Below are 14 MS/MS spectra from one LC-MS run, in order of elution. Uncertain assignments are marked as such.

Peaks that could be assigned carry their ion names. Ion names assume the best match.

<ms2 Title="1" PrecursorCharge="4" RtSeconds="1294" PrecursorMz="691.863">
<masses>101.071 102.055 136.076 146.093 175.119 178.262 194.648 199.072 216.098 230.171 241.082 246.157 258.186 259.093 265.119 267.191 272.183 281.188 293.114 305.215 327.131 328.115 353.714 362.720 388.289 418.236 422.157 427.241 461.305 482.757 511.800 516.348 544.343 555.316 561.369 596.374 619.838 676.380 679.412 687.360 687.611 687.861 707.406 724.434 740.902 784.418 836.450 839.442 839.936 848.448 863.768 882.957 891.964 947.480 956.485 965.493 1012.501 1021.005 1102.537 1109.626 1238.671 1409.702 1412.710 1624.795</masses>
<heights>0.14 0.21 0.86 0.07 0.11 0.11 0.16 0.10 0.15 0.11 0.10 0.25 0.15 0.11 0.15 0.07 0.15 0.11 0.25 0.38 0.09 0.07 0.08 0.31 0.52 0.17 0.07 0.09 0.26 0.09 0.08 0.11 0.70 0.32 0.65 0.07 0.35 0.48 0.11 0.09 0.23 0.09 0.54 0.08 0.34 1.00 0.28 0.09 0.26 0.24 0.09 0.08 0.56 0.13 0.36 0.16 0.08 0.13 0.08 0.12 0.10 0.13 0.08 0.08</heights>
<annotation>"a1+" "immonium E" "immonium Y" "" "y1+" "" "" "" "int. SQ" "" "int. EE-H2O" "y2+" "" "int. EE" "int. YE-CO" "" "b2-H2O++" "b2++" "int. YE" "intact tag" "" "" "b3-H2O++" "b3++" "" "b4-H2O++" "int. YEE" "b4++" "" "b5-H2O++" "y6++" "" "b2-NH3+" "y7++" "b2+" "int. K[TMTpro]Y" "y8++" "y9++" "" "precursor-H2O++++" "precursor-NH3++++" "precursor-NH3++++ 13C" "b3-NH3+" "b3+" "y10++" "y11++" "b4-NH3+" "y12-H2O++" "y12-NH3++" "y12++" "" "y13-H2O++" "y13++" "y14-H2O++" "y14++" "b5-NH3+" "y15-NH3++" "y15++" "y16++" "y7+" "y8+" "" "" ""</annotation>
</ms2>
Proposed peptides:
- QK[TMTpro]YEESQSELESSQK[TMTpro]EAR, 99%
Mods: a TMTpro tag on K2 and a TMTpro tag on K15
Calculated monoisotopic mass: 2763.4172 Da
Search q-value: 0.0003

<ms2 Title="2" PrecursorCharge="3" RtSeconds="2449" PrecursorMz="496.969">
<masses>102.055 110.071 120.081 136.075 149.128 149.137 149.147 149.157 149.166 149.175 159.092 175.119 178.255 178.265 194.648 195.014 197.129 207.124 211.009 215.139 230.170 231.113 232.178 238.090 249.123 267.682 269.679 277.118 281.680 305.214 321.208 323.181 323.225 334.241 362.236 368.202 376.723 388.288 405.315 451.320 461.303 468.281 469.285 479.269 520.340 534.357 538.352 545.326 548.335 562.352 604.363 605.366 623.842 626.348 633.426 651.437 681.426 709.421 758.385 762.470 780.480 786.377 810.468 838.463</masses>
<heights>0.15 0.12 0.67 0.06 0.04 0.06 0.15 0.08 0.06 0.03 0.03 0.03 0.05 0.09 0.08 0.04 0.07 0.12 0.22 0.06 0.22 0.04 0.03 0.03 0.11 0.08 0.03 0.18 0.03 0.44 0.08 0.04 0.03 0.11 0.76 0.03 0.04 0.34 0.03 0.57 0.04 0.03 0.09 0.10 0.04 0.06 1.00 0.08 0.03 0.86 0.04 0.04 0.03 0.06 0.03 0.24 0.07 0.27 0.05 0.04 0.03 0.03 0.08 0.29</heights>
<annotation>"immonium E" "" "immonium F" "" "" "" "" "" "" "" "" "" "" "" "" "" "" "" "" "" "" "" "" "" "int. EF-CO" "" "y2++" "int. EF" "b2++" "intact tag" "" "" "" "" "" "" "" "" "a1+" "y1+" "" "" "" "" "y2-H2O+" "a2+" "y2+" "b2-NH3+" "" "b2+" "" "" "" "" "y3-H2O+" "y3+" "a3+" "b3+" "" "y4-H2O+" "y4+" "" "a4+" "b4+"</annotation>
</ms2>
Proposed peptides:
- K[TMTpro]EFELSK[TMTpro], 70%
- [TMTpro]-KEFELSK[TMTpro], 5%
- something unlisted, 25%

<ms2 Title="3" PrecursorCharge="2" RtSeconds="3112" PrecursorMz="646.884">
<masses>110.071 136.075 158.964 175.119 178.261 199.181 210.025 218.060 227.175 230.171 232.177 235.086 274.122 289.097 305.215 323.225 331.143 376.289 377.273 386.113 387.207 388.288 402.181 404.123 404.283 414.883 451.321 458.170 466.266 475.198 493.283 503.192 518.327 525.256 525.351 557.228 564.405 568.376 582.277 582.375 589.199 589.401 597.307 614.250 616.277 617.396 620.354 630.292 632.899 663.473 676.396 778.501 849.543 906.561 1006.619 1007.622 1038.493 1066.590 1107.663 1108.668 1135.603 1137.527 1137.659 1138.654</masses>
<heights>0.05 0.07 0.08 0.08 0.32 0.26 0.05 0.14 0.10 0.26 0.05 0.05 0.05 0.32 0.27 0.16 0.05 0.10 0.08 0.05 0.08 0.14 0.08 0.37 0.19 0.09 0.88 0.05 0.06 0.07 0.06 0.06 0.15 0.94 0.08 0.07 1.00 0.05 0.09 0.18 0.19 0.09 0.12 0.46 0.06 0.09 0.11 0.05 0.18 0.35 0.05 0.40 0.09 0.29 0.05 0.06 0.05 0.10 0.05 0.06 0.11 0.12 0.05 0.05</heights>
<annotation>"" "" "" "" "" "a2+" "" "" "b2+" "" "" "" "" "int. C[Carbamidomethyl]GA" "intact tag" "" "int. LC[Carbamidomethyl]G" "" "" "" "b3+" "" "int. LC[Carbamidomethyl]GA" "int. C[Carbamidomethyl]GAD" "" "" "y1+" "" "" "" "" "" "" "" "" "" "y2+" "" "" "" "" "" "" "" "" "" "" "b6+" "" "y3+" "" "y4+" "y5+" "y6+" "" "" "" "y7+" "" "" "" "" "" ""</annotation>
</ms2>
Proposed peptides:
- LLC[Carbamidomethyl]GADVLK[TMTpro], 99%
Mods: carbamidomethylation on C3 and a TMTpro tag on K9
Calculated monoisotopic mass: 1291.7494 Da
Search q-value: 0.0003

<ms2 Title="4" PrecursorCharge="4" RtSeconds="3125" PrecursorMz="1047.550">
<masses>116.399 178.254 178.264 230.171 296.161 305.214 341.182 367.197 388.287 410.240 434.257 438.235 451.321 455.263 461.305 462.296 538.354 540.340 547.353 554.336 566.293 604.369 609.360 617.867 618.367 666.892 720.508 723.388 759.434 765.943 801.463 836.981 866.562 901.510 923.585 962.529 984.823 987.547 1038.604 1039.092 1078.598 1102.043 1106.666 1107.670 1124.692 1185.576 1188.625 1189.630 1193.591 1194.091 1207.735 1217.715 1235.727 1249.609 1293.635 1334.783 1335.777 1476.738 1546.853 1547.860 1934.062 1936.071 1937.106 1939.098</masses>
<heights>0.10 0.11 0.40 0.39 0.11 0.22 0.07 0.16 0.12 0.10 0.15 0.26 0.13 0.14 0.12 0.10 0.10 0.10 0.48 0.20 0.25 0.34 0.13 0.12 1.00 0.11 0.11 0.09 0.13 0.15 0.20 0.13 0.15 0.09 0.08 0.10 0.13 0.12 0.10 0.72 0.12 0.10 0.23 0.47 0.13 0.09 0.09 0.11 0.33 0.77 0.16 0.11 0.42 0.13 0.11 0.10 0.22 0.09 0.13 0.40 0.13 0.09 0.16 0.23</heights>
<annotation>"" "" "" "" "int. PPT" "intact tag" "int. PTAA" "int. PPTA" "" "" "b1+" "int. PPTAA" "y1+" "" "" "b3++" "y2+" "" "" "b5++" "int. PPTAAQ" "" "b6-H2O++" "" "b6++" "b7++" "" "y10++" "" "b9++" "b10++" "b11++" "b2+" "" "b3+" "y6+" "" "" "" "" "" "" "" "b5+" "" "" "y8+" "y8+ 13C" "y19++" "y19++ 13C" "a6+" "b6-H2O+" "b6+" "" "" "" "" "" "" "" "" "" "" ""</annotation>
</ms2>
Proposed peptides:
- [TMTpro]-EK[TMTpro]GPSQPPTAAQPSGPVNMEETRPEGGYFSK[TMTpro] isolated at M+1, 55%
- [TMTpro]-EK[TMTpro]GPSQPPTAAQPSGPVN[Deamidated]MEETRPEGGYFSK[TMTpro], 20%
- [TMTpro]-EK[TMTpro]GPSQPPTAAQ[Deamidated]PSGPVNMEETRPEGGYFSK[TMTpro], 15%

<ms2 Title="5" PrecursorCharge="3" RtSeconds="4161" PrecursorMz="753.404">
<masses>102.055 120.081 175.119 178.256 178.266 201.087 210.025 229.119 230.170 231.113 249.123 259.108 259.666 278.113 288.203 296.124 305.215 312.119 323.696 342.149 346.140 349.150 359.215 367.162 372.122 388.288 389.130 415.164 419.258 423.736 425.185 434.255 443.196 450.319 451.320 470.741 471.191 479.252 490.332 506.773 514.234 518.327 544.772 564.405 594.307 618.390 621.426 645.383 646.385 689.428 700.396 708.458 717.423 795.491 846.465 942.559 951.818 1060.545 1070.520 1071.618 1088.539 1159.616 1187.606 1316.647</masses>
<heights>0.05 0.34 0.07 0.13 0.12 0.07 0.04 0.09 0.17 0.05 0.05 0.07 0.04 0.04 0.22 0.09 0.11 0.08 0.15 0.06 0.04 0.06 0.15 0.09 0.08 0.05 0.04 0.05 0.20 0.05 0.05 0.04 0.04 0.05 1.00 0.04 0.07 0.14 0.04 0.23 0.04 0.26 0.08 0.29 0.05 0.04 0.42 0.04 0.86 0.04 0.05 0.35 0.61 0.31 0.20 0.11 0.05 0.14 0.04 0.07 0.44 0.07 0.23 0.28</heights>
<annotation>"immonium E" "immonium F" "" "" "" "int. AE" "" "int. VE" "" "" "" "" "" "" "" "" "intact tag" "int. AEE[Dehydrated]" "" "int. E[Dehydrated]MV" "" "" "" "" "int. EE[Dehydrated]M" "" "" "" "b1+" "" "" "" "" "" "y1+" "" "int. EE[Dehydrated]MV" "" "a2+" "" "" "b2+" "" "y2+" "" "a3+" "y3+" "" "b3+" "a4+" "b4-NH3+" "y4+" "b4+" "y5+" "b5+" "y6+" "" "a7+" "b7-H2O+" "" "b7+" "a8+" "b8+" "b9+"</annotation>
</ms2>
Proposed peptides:
- [TMTpro]-NVQAEE[Dehydrated]MVEFSSGLK[TMTpro], 90%
Mods: a TMTpro tag on the N-terminus, dehydration on E6 and a TMTpro tag on K15
Calculated monoisotopic mass: 2257.1910 Da
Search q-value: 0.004

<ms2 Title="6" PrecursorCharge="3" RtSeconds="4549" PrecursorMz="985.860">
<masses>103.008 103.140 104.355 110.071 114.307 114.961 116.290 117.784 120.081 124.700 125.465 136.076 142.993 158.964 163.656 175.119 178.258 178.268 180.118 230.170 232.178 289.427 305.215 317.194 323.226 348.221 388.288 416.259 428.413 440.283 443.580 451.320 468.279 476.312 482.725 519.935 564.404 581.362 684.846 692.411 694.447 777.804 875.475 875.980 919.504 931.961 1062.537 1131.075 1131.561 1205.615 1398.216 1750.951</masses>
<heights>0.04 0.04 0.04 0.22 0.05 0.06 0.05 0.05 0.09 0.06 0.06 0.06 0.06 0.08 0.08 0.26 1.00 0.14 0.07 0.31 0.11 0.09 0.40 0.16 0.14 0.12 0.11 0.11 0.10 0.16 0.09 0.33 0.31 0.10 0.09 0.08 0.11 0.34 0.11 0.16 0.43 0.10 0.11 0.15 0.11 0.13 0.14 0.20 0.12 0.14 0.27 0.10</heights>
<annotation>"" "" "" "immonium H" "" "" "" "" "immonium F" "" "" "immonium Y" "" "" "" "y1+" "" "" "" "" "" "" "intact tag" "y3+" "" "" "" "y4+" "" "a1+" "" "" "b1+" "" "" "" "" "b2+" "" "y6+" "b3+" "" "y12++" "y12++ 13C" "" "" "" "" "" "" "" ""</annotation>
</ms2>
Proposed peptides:
- [TMTpro]-YLLHEEDYFGEK[TMTpro]EYLVAAR isolated at M+2, 90%
Mods: a TMTpro tag on the N-terminus and a TMTpro tag on K12
Calculated monoisotopic mass: 2952.5519 Da
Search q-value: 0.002

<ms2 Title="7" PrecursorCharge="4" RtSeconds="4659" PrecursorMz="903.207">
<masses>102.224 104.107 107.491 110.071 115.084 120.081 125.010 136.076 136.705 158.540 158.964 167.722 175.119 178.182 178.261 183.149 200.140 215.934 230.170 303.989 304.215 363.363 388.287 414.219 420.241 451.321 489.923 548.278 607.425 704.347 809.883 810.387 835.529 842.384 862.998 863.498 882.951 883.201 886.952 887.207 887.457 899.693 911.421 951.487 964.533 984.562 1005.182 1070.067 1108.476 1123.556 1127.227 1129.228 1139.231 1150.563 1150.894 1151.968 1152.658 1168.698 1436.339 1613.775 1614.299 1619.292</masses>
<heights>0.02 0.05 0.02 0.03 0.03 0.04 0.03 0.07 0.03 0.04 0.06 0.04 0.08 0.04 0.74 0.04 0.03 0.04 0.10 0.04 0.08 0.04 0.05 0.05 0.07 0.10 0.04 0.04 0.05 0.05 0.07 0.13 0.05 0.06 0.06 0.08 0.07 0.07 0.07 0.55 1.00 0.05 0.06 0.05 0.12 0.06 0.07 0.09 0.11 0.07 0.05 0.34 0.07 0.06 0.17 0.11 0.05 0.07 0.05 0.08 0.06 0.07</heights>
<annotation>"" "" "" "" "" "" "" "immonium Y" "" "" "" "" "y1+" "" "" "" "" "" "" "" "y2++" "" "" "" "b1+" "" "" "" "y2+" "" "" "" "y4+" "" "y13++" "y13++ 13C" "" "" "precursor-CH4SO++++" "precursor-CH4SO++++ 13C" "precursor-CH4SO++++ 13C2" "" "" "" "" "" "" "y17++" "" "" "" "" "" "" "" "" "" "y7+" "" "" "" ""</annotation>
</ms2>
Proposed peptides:
- [TMTpro]-DSM[Oxidation]TVC[Carbamidomethyl]WNRPDSDGGSEIIGYIVEK[TMTpro]R isolated at M+1, 70%
- [TMTpro]-DSM[Oxidation]TVC[Carbamidomethyl]WN[Deamidated]RPDSDGGSEIIGYIVEK[TMTpro]R, 10%
- something unlisted, 20%

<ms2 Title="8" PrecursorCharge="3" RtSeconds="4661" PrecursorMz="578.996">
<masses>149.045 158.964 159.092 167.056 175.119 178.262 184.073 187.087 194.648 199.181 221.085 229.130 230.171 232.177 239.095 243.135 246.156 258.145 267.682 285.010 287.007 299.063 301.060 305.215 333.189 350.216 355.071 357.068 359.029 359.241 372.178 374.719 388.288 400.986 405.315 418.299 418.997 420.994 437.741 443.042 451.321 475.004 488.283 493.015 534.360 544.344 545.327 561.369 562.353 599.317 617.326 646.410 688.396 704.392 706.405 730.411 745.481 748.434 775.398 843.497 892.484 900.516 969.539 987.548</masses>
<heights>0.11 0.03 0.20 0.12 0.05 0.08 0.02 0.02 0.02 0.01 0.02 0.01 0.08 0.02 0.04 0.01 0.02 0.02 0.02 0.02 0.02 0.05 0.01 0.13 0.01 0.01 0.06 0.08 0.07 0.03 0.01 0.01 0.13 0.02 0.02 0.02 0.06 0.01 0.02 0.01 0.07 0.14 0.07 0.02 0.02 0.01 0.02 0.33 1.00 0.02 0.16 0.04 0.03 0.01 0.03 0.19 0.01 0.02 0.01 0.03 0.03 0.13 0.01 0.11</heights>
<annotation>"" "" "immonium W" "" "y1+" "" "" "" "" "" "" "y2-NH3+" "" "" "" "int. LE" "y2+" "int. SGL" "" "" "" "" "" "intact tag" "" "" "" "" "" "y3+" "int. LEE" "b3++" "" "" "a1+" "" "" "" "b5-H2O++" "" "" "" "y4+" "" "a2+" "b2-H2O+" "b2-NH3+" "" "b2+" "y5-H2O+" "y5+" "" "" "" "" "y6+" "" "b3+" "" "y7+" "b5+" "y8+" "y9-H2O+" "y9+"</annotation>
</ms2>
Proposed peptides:
- K[TMTpro]EWSGLLEELAR, 85%
- [TMTpro]-KEWSGLLEELAR, 10%
Mods: a TMTpro tag on K1
Calculated monoisotopic mass: 1733.9637 Da
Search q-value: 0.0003

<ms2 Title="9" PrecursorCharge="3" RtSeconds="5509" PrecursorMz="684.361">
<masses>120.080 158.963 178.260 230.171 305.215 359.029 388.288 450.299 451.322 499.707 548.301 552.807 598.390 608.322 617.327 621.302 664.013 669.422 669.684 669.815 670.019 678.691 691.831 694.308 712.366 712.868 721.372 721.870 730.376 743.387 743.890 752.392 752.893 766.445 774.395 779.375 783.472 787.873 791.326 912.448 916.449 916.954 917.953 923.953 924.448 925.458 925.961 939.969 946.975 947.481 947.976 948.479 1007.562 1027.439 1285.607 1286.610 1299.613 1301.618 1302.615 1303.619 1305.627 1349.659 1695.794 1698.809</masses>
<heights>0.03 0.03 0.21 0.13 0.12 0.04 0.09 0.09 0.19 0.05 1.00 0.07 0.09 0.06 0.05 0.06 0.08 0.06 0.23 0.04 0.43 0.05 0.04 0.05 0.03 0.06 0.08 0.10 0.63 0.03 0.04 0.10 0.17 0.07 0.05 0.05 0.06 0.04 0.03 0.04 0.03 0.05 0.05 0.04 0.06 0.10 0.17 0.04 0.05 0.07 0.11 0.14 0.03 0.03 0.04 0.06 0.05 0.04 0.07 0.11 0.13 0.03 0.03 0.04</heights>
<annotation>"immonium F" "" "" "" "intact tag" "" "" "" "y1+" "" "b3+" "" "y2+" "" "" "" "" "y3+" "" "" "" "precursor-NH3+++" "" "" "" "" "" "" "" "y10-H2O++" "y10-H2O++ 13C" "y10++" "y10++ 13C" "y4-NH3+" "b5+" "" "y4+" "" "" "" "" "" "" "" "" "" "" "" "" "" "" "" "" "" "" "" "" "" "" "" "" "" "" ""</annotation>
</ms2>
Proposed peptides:
- [TMTpro]-GADPEETILNAFK[TMTpro] and a calcium ion in place of two protons (+37.947 Da), position not fixed by the fragments, 90%

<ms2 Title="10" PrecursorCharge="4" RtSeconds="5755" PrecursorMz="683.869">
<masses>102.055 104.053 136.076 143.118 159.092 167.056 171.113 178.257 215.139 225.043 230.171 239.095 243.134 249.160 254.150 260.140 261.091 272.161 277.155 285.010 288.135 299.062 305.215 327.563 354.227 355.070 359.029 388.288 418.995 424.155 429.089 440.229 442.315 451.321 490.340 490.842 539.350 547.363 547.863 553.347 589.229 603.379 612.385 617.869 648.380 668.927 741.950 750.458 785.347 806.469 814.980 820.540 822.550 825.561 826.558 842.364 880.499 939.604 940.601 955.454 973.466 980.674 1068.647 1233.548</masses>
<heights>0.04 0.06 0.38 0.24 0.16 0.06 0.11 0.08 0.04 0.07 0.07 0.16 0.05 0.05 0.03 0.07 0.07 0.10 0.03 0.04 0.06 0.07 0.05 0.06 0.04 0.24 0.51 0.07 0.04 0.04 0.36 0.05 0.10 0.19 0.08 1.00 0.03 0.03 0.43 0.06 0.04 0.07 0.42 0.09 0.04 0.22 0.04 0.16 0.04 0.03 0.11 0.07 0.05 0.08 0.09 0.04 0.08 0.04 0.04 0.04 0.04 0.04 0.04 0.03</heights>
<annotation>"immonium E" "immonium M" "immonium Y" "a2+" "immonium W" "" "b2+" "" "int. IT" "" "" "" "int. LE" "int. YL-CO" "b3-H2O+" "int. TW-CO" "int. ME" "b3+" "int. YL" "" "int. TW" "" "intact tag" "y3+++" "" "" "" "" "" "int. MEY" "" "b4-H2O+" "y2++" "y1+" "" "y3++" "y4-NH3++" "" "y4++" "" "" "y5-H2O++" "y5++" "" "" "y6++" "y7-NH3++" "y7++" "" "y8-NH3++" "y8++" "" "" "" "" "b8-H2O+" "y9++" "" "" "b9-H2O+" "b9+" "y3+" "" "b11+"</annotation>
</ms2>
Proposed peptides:
- GITWGEDTLMEYLENPK[TMTpro]K[TMTpro], 99%
Mods: a TMTpro tag on K17 and a TMTpro tag on K18
Calculated monoisotopic mass: 2731.4388 Da
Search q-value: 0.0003

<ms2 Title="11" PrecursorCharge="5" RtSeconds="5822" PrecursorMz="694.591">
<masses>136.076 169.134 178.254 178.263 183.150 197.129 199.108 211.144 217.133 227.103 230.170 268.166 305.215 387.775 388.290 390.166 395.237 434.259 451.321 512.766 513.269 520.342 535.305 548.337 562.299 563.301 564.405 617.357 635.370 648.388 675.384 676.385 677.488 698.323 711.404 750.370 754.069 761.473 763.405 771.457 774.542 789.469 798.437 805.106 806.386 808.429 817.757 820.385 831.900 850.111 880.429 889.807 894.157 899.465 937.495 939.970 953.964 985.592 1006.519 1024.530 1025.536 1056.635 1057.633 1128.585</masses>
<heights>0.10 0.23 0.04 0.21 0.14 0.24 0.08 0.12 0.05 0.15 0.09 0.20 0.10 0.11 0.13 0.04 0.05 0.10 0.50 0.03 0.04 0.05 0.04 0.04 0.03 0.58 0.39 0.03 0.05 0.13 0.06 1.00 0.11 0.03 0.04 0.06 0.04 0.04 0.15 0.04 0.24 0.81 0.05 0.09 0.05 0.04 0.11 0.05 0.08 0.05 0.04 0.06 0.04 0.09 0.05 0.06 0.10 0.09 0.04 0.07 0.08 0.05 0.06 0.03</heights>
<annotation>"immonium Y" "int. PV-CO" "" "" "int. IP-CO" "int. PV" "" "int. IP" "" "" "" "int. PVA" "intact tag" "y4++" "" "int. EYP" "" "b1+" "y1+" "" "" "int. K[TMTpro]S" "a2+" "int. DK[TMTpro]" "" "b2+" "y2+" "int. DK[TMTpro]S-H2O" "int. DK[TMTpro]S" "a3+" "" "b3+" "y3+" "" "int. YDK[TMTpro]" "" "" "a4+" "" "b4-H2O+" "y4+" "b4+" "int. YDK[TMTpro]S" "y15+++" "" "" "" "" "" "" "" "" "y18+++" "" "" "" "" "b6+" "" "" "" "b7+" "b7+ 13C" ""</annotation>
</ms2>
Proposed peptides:
- [TMTpro]-EEIIPVAPEYDK[TMTpro]SGEYPFPLIK[TMTpro] plus a sodium ion in place of a proton (+21.982 Da), site not determined, 40%
- something unlisted, 60%

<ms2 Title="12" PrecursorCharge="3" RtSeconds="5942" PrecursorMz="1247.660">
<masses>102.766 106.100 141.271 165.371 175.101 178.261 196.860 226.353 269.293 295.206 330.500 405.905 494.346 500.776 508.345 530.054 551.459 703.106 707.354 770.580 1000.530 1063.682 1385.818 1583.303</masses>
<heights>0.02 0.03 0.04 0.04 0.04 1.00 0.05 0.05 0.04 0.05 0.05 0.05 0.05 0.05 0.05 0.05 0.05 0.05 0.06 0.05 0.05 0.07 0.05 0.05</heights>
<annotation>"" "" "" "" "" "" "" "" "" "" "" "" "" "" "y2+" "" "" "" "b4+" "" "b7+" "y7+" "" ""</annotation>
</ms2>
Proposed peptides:
- [TMTpro]-GSEEPPVFLEIHYM[Oxidation]GSPNATEAPLVFVGK[TMTpro] isolated at M+1, 45%
- [TMTpro]-GSEEPPVFLEIH[Oxidation]YMGSPNATEAPLVFVGK[TMTpro] isolated at M+1, 5%
- [TMTpro]-GSEEPPVFLEIHYMGSP[Oxidation]NATEAPLVFVGK[TMTpro] isolated at M+1, 5%
- something unlisted, 45%

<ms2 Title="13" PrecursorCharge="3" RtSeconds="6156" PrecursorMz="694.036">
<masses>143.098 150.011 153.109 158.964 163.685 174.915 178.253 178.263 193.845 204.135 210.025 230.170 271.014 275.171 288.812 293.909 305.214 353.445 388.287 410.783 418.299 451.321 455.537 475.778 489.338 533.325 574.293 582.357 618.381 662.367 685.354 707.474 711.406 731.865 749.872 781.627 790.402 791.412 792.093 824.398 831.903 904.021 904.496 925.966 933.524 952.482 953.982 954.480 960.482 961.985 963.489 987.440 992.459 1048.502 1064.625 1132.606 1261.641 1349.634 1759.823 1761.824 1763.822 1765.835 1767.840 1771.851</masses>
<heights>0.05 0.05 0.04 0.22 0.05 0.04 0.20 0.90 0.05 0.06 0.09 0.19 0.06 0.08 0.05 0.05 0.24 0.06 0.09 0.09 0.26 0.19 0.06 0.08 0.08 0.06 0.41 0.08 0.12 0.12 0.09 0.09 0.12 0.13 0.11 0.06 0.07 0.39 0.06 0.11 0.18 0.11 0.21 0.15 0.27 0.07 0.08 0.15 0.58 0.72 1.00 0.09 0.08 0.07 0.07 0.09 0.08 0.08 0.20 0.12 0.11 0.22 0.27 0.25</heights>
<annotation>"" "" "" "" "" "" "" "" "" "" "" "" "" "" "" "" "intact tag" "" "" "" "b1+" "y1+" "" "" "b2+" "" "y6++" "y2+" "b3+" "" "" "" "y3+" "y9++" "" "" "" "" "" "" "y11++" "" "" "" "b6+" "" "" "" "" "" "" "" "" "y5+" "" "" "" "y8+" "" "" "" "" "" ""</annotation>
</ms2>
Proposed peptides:
- [TMTpro]-LAEISDVWEEMK[TMTpro] with a sodium ion in place of a proton (+21.982 Da) (unlocalised), 90%

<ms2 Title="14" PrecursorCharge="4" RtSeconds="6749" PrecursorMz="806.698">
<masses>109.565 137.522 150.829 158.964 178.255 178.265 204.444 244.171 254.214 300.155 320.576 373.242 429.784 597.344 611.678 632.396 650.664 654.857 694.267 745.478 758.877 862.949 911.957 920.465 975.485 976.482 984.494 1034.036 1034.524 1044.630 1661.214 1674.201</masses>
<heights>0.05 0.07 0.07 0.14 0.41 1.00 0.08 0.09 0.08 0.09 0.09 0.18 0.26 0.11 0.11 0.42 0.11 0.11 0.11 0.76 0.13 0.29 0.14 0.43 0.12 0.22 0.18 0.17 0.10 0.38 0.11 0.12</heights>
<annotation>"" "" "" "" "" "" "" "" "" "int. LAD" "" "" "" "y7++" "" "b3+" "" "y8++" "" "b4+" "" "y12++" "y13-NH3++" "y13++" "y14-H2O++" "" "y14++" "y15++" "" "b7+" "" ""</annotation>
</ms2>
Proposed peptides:
- [TMTpro]-VVELLADIVQN[Deamidated]SSLEDSQIEK[TMTpro]ER, 85%
- something unlisted, 15%
Mods: a TMTpro tag on the N-terminus, deamidation on N11 and a TMTpro tag on K21
Calculated monoisotopic mass: 3222.7480 Da
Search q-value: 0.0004

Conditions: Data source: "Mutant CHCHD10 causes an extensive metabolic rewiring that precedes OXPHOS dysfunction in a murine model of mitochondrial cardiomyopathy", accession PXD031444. Sample source (organism): Mus musculus. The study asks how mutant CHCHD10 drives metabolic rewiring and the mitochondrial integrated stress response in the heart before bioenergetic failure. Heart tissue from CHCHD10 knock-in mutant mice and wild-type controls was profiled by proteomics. Recorded for this sample: material: heart. The peptides come from proteins digested with trypsin. Note that the data were acquired on Orbitrap Fusion Lumos with HCD fragmentation.